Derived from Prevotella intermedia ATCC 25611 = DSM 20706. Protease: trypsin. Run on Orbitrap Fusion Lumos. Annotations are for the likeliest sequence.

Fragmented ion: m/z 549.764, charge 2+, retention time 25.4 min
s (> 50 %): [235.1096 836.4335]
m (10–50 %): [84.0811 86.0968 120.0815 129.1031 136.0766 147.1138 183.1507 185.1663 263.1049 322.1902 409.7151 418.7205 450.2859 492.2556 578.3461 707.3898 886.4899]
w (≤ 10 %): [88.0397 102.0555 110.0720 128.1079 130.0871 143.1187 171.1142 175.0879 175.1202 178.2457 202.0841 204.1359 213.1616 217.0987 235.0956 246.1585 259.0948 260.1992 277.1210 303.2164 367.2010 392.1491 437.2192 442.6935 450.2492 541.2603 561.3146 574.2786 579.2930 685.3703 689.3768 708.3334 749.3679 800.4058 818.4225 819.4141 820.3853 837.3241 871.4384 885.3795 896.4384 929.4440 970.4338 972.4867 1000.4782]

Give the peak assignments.
147.1138 [y1]; 303.2164 [y2]; 450.2859 [y3]; 578.3461 [y4]; 707.3898 [y5]; 836.4335 [y6]; 418.7205 [y6²⁺]; 492.2556 [y7²⁺]; 263.1049 [b2]; 392.1491 [b3]; 129.1031 [y1-H2O]; 130.0871 [y1-NH3]; 561.3146 [y4-NH3]; 689.3768 [y5-H2O]; 818.4225 [y6-H2O]; 819.4141 [y6-NH3]; 409.7151 [y6-H2O²⁺]; 88.0397 [a1]; 235.1096 [a2]; 541.2603 [prec-NH3²⁺]; 259.0948 [internal EE]; 277.1210 [internal FE]; 84.0811 [immonium K-NH3]; 102.0555 [immonium E]; 120.0815 [immonium F]

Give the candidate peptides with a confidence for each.
DFEEQFRK (prob. 99%)

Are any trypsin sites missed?
n = 1; after R7.